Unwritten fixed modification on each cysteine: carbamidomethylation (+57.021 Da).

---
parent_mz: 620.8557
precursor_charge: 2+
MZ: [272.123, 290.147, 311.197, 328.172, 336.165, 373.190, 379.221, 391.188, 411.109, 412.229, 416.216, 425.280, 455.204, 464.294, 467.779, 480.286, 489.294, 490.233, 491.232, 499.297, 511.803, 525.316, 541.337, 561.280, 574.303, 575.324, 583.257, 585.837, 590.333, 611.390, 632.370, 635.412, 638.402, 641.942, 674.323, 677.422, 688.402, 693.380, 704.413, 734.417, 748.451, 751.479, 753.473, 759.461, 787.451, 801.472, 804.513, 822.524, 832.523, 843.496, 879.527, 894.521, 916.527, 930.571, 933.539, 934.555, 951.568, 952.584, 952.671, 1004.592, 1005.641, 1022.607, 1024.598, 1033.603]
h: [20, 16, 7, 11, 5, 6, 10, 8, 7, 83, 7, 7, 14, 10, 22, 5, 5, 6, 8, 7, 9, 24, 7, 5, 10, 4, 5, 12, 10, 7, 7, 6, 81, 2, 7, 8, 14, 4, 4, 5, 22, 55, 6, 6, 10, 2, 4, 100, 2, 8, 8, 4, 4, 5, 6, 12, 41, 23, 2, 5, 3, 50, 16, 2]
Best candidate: AFAEALLLHGAK (0.99)
Elemental formula: C58H93N15O15; Monoisotopic mass: 1239.6976 Da; Mass error: -0.6 ppm; Cleavages seen: 7 of 11; Protein's organism: Mus musculus; Neutral mass: 1239.697 Da
Matched peaks: 272.123 = AEA internal; 290.147 = b3; 412.229 = y4; 467.779 = y9-NH3++; 490.233 = b5; 511.803 = y10++; 525.316 = y5; 638.402 = y6; 751.479 = y7; 822.524 = y8; 933.539 = y9-H2O; 951.568 = y9; 1004.592 = y10-H2O; 1022.607 = y10

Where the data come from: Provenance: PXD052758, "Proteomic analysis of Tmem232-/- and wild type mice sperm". The sample was taken from Mus musculus. Experimental condition: material: sperm from caudal epididymis; time: 8 weeks old; multiplexed genotypes: Tmem232 knockout and wild type. For digestion, trypsin was used. The experiment used timsTOF Pro as its mass spectrometer. These are deconvoluted peaks, so an ion of higher charge, the precursor included, can appear at its 1+ m/z.